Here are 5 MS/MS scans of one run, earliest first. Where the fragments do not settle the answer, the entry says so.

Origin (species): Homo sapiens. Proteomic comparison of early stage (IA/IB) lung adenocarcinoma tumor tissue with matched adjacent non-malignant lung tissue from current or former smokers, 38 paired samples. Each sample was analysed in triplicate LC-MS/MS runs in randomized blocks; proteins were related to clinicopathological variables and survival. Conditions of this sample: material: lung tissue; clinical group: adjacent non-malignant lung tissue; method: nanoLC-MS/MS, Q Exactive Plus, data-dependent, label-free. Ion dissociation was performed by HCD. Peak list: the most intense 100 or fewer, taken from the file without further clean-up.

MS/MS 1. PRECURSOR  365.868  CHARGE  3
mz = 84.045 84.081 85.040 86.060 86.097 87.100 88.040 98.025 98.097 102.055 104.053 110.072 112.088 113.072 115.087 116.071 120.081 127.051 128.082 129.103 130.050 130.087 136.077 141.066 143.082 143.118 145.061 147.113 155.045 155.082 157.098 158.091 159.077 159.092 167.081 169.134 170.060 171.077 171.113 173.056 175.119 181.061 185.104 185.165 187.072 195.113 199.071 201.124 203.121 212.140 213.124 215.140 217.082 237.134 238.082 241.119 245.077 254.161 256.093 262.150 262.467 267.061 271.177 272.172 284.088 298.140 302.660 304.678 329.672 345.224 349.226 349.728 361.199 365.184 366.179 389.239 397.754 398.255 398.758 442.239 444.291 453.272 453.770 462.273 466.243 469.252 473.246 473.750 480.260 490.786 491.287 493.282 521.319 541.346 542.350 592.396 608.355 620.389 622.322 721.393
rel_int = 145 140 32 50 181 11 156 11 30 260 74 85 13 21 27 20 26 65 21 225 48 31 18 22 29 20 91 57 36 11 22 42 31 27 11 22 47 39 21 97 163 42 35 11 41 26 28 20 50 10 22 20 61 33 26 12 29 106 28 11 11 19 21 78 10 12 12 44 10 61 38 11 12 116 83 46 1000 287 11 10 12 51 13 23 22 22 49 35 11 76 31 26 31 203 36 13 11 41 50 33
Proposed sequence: DGEPRPVAVR (almost certain)
Protein: Laminin subunit alpha-3 (LAMA3, Q16787); Species: Homo sapiens; Order taken from the database: A8-V9
Ion assignments: 84.05 imm E-H2O; 88.04 a1; 102.06 imm E; 112.09 imm R-NH3; 143.12 internal VA-CO; 145.06 a2; 155.05 b2-H2O; 158.09 y1-NH3; 159.08 internal GE-CO; 171.11 internal VA; 173.06 b2; 175.12 y1; 187.07 internal GE; 254.16 internal PR; 271.18 y5^2; 284.09 b3-H2O; 345.22 y3; 349.23 y6^2; 349.73 y6^2 isotope; 389.24 y7-NH3^2; 397.75 y7^2; 398.26 y7^2 isotope; 398.76 y7^2 2nd isotope; 444.29 y4; 453.27 y8-H2O^2; 453.77 y8-H2O^2 isotope; 462.27 y8^2; 480.26 internal EPRP; 490.79 y9^2; 491.29 y9^2 isotope; 521.32 internal PRPVA; 541.35 y5; 542.35 y5 isotope; 620.39 internal PRPVAV

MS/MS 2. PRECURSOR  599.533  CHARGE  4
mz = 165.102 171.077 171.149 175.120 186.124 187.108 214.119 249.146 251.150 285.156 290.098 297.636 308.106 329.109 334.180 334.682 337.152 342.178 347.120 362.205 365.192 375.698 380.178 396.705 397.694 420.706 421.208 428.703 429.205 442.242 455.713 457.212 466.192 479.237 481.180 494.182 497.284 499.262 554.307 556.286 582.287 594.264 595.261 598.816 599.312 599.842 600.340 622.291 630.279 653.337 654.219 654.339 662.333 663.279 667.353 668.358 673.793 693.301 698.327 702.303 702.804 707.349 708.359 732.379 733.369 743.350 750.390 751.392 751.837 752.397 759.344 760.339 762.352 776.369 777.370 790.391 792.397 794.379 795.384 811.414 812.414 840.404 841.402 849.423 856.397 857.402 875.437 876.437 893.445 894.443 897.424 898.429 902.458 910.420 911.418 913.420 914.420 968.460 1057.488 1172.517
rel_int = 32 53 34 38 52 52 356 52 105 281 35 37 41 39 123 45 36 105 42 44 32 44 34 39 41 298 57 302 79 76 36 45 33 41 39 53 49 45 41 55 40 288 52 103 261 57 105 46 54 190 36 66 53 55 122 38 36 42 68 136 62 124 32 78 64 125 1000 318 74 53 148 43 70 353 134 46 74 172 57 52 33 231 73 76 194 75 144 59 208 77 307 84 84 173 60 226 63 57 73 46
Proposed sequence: LHNNN(deam)ISVVGSSDFC(cam)PPGHNTK (highly likely); LHNN(deam)NISVVGSSDFC(cam)PPGHNTK (less likely)
Too few site-determining ions to place the modification firmly.
Protein: Decorin (DCN, P07585); Species: Homo sapiens; Order taken from the database: L1-H2, N20-K22
Ion assignments, assuming the first: 187.11 internal SV; 251.15 b2; 290.10 internal SSD; 297.64 b5^2; 308.11 internal FC(cam); 347.12 internal GSSD; 362.21 y3; 365.19 b3; 375.70 y7^2; 397.69 b7^2; 455.71 y8^2; 479.24 b4; 481.18 internal HNNN(deam); 499.26 y4; 556.29 y5; 594.26 b5; 630.28 y11^2; 653.34 y6; 654.34 y6 isotope; 673.79 y12^2; 693.30 y13-H2O^2; 702.30 y13^2; 702.80 y13^2 isotope; 707.35 b6; 708.36 b6 isotope; 732.38 y7-H2O; 733.37 y7-NH3; 743.35 b14^2; 750.39 y7; 751.39 y7 isotope; 751.84 y14^2; 752.40 y7 2nd isotope; 776.37 b7-H2O; 777.37 b7-H2O isotope; 794.38 b7; 795.38 b7 isotope; 875.44 b8-H2O; 876.44 b8-H2O isotope; 893.45 b8; 894.44 b8 isotope; 910.42 y8; 911.42 y8 isotope; 1057.49 y9; 1172.52 y10

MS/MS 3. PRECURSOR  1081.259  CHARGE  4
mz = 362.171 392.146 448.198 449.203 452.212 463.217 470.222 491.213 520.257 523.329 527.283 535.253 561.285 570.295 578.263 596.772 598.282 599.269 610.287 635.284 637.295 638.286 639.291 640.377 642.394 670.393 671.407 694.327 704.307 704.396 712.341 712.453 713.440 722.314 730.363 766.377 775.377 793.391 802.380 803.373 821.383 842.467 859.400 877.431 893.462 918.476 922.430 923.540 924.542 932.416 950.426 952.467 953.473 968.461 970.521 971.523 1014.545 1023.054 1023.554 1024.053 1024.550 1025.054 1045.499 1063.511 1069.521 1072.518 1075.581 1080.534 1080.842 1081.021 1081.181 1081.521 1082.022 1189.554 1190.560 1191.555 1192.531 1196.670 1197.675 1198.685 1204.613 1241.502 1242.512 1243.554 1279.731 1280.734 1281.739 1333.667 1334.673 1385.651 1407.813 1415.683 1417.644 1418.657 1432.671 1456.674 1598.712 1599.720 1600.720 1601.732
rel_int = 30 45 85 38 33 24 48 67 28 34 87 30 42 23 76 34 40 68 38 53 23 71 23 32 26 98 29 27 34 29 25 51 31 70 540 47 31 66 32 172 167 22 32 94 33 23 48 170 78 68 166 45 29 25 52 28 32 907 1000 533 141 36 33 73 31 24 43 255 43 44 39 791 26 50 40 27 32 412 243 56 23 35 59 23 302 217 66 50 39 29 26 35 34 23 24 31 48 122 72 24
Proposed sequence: (ac)-ETTLEKC(cam)C(cam)AAADPHEC(cam)YAKVFDEFKPLVEEPQNLIK (about even)
Ion assignments: 362.17 internal VFD; 392.15 internal FDE; 491.21 internal VFDE; 842.47 y14^2; 970.52 y8; 971.52 y8 isotope; 1014.55 y17-NH3^2; 1023.05 y17^2; 1023.55 y17^2 isotope; 1024.05 y17^2 2nd isotope; 1024.55 y17^2 3rd isotope; 1279.73 y11; 1280.73 y11 isotope; 1281.74 y11 2nd isotope; 1407.81 y12

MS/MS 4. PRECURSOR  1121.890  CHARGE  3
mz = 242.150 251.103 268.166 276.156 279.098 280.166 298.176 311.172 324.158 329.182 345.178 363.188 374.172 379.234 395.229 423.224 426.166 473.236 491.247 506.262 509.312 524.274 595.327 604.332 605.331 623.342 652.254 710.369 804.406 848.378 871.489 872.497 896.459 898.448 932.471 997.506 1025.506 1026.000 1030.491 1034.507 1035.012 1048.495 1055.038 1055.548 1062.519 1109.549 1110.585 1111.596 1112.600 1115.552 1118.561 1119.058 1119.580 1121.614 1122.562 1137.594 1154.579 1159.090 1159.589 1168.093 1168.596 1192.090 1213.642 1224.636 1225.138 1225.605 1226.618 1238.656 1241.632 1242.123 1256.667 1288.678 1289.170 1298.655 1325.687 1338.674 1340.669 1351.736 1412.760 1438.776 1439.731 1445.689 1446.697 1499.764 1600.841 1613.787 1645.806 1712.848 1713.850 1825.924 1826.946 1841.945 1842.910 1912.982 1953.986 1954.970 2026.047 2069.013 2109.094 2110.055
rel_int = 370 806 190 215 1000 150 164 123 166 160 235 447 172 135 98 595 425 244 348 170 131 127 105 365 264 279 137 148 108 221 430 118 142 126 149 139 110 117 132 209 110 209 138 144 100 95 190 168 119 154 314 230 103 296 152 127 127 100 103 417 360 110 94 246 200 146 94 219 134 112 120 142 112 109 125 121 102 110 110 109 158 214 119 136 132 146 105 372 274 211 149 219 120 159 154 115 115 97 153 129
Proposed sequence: DYFPEPVTVSWNSGALTSGVHTFPAVLQSSGL (almost certain)
Order taken from the database: D1-Y2, P4-E5, P6-V7, T8-V9, S10-L16, T17-S18, G19-V20, H21-F23, P24-V26, S30-L32
Ion assignments: 242.15 internal GAL; 251.10 a2; 268.17 internal PAV; 276.16 y3; 279.10 b2; 280.17 internal PVT-H2O; 298.18 internal PVT; 311.17 internal LQS-H2O; 324.16 internal PEP; 329.18 internal LQS; 345.18 y4-H2O; 363.19 y4; 374.17 internal FPE; 423.22 internal PEPV; 426.17 b3; 473.24 y5-H2O; 491.25 y5; 509.31 internal PAVLQ; 524.27 internal PEPVT; 604.33 y6; 605.33 y6 isotope; 623.34 internal PEPVTV; 652.25 b5; 848.38 b7; 871.49 y9; 872.50 y9 isotope; 1030.49 b9-H2O; 1048.50 b9; 1238.66 y12-H2O; 1256.67 y12; 1412.76 y14; 1600.84 y16; 2026.05 y21-NH3

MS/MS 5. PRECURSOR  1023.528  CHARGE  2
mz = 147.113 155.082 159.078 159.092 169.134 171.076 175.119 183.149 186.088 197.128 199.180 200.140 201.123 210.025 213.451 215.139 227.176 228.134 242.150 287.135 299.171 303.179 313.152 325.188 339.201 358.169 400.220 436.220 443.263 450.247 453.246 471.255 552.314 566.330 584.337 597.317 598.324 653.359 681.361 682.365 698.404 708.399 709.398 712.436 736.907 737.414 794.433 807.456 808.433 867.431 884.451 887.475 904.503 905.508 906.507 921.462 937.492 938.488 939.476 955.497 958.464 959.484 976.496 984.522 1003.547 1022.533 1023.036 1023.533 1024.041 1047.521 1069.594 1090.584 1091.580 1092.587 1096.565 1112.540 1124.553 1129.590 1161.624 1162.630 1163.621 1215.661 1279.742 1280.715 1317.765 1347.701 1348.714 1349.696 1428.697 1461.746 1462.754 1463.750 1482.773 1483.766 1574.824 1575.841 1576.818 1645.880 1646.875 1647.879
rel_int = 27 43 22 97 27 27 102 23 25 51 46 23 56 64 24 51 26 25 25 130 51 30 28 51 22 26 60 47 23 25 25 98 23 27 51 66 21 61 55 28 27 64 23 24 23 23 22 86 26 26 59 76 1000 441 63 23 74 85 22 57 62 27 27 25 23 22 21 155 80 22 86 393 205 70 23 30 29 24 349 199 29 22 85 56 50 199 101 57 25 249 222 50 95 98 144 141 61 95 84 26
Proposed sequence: TGQLALNWAWPPIFFGAR selected as M+1 (highly likely)
Protein: Translocator protein (TSPO, P30536); Species: Homo sapiens; Order taken from the database: T1-G2, P12-I13, G16-A17
Ion assignments: 159.08 b2; 159.09 imm W; 175.12 y1; 186.09 internal GQ; 200.14 internal LN-CO; 228.13 internal LN; 242.15 internal QL; 287.14 b3; 299.17 internal GQL; 303.18 y3; 400.22 b4; 443.26 a5; 450.25 y4; 453.25 b5-H2O; 471.26 b5; 566.33 b6-H2O; 584.34 b6; 597.32 y5; 598.32 y5 isotope; 681.36 b7-NH3; 682.37 b7-NH3 isotope; 807.46 y7; 867.43 b8-NH3; 884.45 b8; 887.48 y8-NH3; 904.50 y8; 905.51 y8 isotope; 906.51 y8 2nd isotope; 937.49 b9-H2O; 938.49 b9-NH3; 955.50 b9; 1090.58 y9; 1091.58 y9 isotope; 1092.59 y9 2nd isotope; 1124.55 b10-NH3; 1161.62 y10; 1162.63 y10 isotope; 1347.70 y11; 1348.71 y11 isotope; 1461.75 y12; 1462.75 y12 isotope; 1463.75 y12 2nd isotope; 1574.82 y13; 1575.84 y13 isotope; 1645.88 y14; 1646.88 y14 isotope; 1647.88 y14 2nd isotope